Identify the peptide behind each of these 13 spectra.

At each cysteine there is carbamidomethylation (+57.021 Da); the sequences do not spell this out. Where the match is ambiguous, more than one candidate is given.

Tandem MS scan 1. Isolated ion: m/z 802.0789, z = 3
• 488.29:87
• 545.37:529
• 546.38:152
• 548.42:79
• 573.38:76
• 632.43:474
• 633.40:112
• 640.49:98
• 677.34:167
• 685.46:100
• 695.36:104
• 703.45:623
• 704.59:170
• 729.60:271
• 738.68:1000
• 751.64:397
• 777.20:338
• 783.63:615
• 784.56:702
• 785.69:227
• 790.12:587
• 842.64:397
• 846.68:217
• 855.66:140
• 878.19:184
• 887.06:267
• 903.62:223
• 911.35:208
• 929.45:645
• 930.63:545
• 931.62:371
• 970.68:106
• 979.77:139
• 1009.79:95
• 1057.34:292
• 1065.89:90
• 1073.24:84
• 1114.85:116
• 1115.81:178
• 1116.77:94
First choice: ELGFTFSFPVM(ox)QTSIASGTLVR
Conf.: fairly confident
Calculated mass: 2403.2144 Da | Precursor neutral mass: 2403.215 Da
Fragment matches: y4 (488.29) | y5 (545.37) | y6 (632.43) | y7 (703.45) | y9 (903.62) | y12 2+ (640.49) | y14 2+ (738.68) | y16 2+ (855.66) | y18 2+ (979.77) | b5 (548.42) | b6 (695.36) | b8 (929.45) | b13 2+ (751.64) | b16 2+ (887.06) | b19 2+ (1009.79) | b21 2+ (1115.81) | y7-H2O (685.46) | y14-H2O 2+ (729.60) | y18-H2O 2+ (970.68) | b6-H2O (677.34) | b15-H2O 2+ (842.64) | b16-H2O 2+ (878.19) | y5 iso1 (546.38) | y6 iso1 (633.40) | y7 iso1 (704.59)

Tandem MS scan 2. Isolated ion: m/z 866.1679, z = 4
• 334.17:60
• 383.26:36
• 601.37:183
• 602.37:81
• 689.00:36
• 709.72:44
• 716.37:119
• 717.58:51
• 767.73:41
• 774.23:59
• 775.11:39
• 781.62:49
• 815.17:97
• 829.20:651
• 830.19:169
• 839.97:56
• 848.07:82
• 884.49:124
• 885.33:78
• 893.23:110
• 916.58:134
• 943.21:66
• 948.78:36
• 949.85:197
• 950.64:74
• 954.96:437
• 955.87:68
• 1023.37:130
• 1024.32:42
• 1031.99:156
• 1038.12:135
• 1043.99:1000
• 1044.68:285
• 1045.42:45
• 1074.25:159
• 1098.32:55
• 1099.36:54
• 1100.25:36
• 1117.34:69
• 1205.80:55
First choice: GIYPAVDPLDSTSTM(ox)LQPQIVGEEHYETAQR
Conf.: fairly confident
Calculated mass: 3460.6457 Da | Precursor neutral mass: 3460.642 Da
Fragment matches: y14 2+ (829.20) | y15 2+ (893.23) | y16 2+ (949.85) | y19 2+ (1117.34) | y28 3+ (1043.99) | b3 (334.17) | b6 (601.37) | b7 (716.37) | b18-H2O 2+ (943.21) | y17 2+ or b10-H2O (1023.37) | b6 iso1 (602.37)

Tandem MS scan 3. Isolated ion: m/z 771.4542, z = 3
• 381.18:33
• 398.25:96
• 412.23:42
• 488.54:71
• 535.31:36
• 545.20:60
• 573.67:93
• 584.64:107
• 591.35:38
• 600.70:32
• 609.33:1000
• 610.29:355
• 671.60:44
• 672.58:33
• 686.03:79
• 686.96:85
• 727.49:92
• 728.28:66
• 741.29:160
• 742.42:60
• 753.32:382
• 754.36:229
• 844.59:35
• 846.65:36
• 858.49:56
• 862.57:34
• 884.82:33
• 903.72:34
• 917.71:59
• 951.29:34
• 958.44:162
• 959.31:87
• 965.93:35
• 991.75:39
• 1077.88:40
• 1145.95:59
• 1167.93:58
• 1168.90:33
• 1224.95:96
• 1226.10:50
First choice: KNLGHIAQIIGPVLDVVFPPGK
Conf.: fairly confident
Calculated mass: 2311.3416 Da | Precursor neutral mass: 2311.341 Da
Fragment matches: y4 (398.25) | y8 (858.49) | y11 (1167.93) | y11 2+ (584.64) | y12 (1224.95) | b8 (862.57) | b9 2+ (488.54) | b11 (1145.95) | b11 2+ (573.67) | b17 2+ (884.82) | b18 2+ (958.44) | b8-H2O (844.59) | y11 iso1 (1168.90) | y12 iso1 (1226.10)

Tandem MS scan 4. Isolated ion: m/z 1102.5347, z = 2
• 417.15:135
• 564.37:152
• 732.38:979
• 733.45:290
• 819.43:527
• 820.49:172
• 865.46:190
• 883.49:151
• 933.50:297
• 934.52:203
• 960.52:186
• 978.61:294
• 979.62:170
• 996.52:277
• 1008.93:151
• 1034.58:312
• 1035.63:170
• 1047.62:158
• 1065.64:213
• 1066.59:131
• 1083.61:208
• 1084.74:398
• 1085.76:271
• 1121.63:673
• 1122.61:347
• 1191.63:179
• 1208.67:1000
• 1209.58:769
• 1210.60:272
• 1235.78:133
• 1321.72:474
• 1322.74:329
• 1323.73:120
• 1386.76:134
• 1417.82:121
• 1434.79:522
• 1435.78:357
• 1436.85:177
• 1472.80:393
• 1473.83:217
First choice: TSYGFDVLLSSTNSPAFNAGR
Conf.: confident
Calculated mass: 2203.0546 Da | Precursor neutral mass: 2203.055 Da
Fragment matches: y4 (417.15) | y5 (564.37) | y7 (732.38) | y8 (819.43) | y9 (933.50) | y10 (1034.58) | y11 (1121.63) | y12 (1208.67) | y13 (1321.72) | y14 (1434.79) | b8 (883.49) | b9 (996.52) | b10 (1083.61) | b14 (1472.80) | y12-NH3 (1191.63) | y14-NH3 (1417.82) | b8-H2O (865.46) | b9-H2O (978.61) | b10-H2O (1065.64) | y7 iso1 (733.45) | y8 iso1 (820.49) | y9 iso1 (934.52) | b9-H2O iso1 (979.62) | y10 iso1 (1035.63) | b10-H2O iso1 (1066.59) | y11 iso1 (1122.61) | y12 iso1 (1209.58) | y13 iso1 (1322.74) | y14 iso1 (1435.78) | b14 iso1 (1473.83)

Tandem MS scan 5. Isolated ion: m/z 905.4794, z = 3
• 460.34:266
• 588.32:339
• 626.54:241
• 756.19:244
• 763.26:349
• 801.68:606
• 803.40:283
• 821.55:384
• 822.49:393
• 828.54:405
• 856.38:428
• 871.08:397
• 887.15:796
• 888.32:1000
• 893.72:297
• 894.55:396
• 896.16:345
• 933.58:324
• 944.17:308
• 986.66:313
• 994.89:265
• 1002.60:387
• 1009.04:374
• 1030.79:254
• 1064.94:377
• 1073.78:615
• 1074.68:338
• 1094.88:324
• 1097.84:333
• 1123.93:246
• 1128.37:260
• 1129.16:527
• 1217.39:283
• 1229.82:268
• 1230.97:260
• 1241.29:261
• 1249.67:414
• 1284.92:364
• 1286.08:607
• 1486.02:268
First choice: LAVSVQDDPGKDFLGVSDGLLQEIAK
Conf.: fairly confident
Calculated mass: 2713.4174 Da | Precursor neutral mass: 2713.416 Da
Fragment matches: y4 (460.34) | y5 (588.32) | y9 (986.66) | y10 (1073.78) | y12 (1229.82) | y15 2+ (803.40) | y18 2+ (944.17) | b8 (828.54) | b14 (1486.02) | b16 2+ (821.55) | b22 2+ (1128.37) | b25 2+ (1284.92) | y10 iso1 (1074.68) | y12 iso1 (1230.97)

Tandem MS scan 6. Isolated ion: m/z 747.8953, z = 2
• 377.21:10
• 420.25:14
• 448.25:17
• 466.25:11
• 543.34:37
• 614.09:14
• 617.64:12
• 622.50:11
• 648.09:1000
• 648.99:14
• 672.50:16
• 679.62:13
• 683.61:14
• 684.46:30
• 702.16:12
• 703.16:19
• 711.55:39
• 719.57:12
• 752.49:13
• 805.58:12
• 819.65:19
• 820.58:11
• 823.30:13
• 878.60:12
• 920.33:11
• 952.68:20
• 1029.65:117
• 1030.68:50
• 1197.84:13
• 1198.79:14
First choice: EAPPAPLFEPGELK
Conf.: confident
Calculated mass: 1493.7766 Da | Precursor neutral mass: 1493.776 Da
Fragment matches: y5 (543.34) | y9 (1029.65) | y12 2+ (648.09) | b9 (952.68) | y9 iso1 (1030.68)

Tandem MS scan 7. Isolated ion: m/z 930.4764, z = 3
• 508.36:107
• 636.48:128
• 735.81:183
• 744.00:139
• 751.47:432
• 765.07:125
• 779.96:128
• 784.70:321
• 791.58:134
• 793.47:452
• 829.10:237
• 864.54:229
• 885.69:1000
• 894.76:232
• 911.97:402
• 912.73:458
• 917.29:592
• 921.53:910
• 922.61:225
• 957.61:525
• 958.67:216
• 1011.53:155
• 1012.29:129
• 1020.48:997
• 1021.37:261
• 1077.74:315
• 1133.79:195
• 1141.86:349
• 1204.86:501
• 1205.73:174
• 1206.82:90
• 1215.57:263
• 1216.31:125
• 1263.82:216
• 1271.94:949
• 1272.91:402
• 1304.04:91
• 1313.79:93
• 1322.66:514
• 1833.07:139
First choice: RQETVEDVPCGNTVALVGLDQFITK
Conf.: confident
Calculated mass: 2788.4065 Da | Precursor neutral mass: 2788.407 Da
Fragment matches: y4 (508.36) | y5 (636.48) | y6 (751.47) | y7 (864.54) | y8 (921.53) | y10 (1133.79) | y11 (1204.86) | y12 (1304.04) | y17 (1833.07) | y17 2+ (917.29) | b8 (957.61) | b13 2+ (744.00) | b14 2+ (793.47) | b15 2+ (829.10) | b16 2+ (885.69) | b20 2+ (1077.74) | b21 2+ (1141.86) | b22 2+ (1215.57) | b23 2+ (1271.94) | b14-H2O 2+ (784.70) | y9 or b19 2+ (1020.48) | y8 iso1 (922.61) | b8 iso1 (958.67) | y11 iso1 (1205.73)

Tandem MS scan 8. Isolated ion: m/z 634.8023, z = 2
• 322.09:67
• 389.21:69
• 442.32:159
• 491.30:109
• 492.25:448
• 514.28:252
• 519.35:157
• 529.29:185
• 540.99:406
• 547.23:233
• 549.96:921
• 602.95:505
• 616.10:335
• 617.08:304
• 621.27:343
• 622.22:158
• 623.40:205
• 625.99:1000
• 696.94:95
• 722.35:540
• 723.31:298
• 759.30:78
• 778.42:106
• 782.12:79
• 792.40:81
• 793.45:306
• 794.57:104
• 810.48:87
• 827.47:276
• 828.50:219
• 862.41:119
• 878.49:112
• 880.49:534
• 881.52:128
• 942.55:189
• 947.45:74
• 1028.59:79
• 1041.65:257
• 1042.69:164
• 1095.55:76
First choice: AVAM(ox)SATEGLM(ox)R
Conf.: confident
Calculated mass: 1267.5901 Da | Precursor neutral mass: 1267.590 Da
Fragment matches: y2 (322.09) | y4 (492.25) | y5 (621.27) | y6 (722.35) | y7 (793.45) | y8 (880.49) | y9 2+ (514.28) | y10 2+ (549.96) | b4 (389.21) | b6 (547.23) | b10 (947.45) | y8-H2O (862.41) | b6-H2O (529.29) | b8-H2O (759.30) | parent-H2O 2+ (625.99) | y5 iso1 (622.22) | y6 iso1 (723.31) | y7 iso1 (794.57) | y8 iso1 (881.52)

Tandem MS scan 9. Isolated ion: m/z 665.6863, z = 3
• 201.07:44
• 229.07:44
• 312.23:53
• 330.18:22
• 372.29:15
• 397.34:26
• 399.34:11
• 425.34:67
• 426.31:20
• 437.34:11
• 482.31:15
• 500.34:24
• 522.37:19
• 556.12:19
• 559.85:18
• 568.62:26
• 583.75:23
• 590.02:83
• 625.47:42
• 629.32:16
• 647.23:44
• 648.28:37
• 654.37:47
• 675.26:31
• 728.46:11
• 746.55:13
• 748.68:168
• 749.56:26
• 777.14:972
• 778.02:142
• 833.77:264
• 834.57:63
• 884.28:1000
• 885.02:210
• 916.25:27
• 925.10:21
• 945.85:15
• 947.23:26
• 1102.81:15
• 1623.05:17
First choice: DITLGFVDLLRDDFVEK
Conf.: confident
Calculated mass: 1994.0361 Da | Precursor neutral mass: 1994.037 Da
Fragment matches: y4 (522.37) | y10 2+ (625.47) | y11 2+ (675.26) | y12 2+ (748.68) | y13 2+ (777.14) | y14 2+ (833.77) | y15 2+ (884.28) | y15 3+ (590.02) | b2 (229.07) | b3 (330.18) | b5 (500.34) | b6 (647.23) | b16 2+ (925.10) | b3-H2O (312.23) | b4-H2O (425.34) | a2 (201.07) | b4-H2O iso1 (426.31)

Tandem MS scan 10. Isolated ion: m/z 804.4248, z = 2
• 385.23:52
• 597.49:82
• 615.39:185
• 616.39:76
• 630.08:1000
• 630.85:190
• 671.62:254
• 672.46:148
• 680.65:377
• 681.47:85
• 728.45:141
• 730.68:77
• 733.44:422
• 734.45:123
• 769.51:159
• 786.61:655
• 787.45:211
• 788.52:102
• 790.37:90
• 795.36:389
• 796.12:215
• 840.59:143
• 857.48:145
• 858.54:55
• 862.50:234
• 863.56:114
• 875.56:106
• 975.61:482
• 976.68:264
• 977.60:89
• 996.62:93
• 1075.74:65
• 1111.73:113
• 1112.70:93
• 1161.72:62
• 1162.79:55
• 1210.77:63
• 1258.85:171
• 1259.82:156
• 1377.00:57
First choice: TFTPSVIEPSFGIGR
Conf.: confident
Calculated mass: 1606.8355 Da | Precursor neutral mass: 1606.835 Da
Fragment matches: y7 (733.44) | y8 (862.50) | y9 (975.61) | y11 (1161.72) | y12 (1258.85) | y12 2+ (630.08) | y13 2+ (680.65) | b8 (875.56) | y4-NH3 (385.23) | y13-H2O 2+ (671.62) | b6-H2O (615.39) | b7-H2O (728.45) | b8-H2O (857.48) | parent-H2O 2+ (795.36) | y7 iso1 (734.45) | y8 iso1 (863.56) | y9 iso1 (976.68) | y11 iso1 (1162.79) | y12 iso1 (1259.82)

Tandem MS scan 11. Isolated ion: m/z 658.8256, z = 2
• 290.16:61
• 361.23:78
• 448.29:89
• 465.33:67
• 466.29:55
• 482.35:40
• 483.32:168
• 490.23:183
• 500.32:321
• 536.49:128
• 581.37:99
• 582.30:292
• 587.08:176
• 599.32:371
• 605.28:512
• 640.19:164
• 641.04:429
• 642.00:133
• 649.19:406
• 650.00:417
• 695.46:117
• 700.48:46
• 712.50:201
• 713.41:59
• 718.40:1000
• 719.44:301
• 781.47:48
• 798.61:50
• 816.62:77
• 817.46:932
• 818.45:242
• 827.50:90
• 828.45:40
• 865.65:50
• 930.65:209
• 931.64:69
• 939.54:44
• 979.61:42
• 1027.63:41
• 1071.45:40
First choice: GSNQLVLDEADR
Conf.: confident
Calculated mass: 1315.6368 Da | Precursor neutral mass: 1315.637 Da
Fragment matches: y2 (290.16) | y3 (361.23) | y4 (490.23) | y5 (605.28) | y6 (718.40) | y7 (817.46) | y8 (930.65) | y10 2+ (587.08) | b5 (500.32) | b6 (599.32) | b7 (712.50) | b8 (827.50) | b10 (1027.63) | y6-H2O (700.48) | b5-H2O (482.35) | b5-NH3 (483.32) | b6-H2O (581.37) | b6-NH3 (582.30) | b7-NH3 (695.46) | b9-NH3 (939.54) | parent-H2O 2+ (650.00) | b7 iso1 (713.41) | y6 iso1 (719.44) | y7 iso1 (818.45) | b8 iso1 (828.45) | y8 iso1 (931.64)

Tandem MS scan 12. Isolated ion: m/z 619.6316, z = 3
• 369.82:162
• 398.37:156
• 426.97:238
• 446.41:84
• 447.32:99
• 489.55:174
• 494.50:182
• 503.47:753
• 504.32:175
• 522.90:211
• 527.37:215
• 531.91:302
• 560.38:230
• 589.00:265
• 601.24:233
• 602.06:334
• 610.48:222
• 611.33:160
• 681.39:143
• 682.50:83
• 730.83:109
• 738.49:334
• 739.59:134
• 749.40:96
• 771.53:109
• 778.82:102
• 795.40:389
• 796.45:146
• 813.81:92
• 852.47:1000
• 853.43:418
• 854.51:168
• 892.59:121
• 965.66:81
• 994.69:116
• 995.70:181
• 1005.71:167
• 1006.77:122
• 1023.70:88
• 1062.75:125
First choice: RAQGGPGGPGGLGGPM(ox)DFGR
Conf.: fairly confident
Calculated mass: 1855.8748 Da | Precursor neutral mass: 1855.873 Da
Fragment matches: y6 (738.49) | y6 2+ (369.82) | y7 (795.40) | y7 2+ (398.37) | y8 (852.47) | y8 2+ (426.97) | y9 (965.66) | y12 2+ (589.00) | b8 (681.39) | b11 (892.59) | b12 (1005.71) | b12 2+ (503.47) | b13 (1062.75) | b13 2+ (531.91) | b14 2+ (560.38) | b18 2+ (813.81) | b13-H2O 2+ (522.90) | y4 or b12-H2O 2+ (494.50) | y6 iso1 (739.59) | y7 iso1 (796.45) | y8 iso1 (853.43) | b12 iso1 (1006.77)

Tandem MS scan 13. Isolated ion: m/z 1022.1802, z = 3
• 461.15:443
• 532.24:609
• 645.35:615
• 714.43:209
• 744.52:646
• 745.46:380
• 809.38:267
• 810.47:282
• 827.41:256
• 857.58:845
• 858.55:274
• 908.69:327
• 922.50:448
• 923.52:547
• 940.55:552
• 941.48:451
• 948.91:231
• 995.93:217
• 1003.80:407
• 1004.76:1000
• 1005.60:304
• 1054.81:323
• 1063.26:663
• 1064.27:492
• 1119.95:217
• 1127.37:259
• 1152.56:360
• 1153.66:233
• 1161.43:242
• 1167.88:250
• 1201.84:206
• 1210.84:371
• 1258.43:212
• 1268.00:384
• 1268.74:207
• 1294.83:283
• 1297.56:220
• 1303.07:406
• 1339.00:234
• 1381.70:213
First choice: EQTLNQLLTEM(ox)DGFEGNTGIIVIAATNR
Conf.: fairly confident
Calculated mass: 3063.5183 Da | Precursor neutral mass: 3063.519 Da
Fragment matches: y4 (461.15) | y5 (532.24) | y6 (645.35) | y7 (744.52) | y8 (857.58) | y20 2+ (1063.26) | y21 2+ (1119.95) | y24 2+ (1297.56) | b6 (714.43) | b7 (827.41) | b8 (940.55) | b21 2+ (1161.43) | b22 2+ (1210.84) | b24 2+ (1303.07) | b7-H2O (809.38) | b8-H2O (922.50) | b22-H2O 2+ (1201.84) | b23-H2O 2+ (1258.43) | y7 iso1 (745.46) | y8 iso1 (858.55)

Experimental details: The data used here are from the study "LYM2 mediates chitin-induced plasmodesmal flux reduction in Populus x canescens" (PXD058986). Source species: Populus tremula x Populus alba. The study asks whether poplar LYM2 paralogs and PcLYM2-2 splice variants are made as proteins and bind chitin. Leaf protein extracts of soil-grown grey poplar were enriched on chitin magnetic beads, and the pull-downs were separated by SDS-PAGE, digested in-gel and analysed by LC-MS/MS; there is no control group. Digestion: trypsin. Mass spectrometer used: LTQ Orbitrap Velos. Low-resolution MS/MS; allow 0.5 m/z on fragment masses.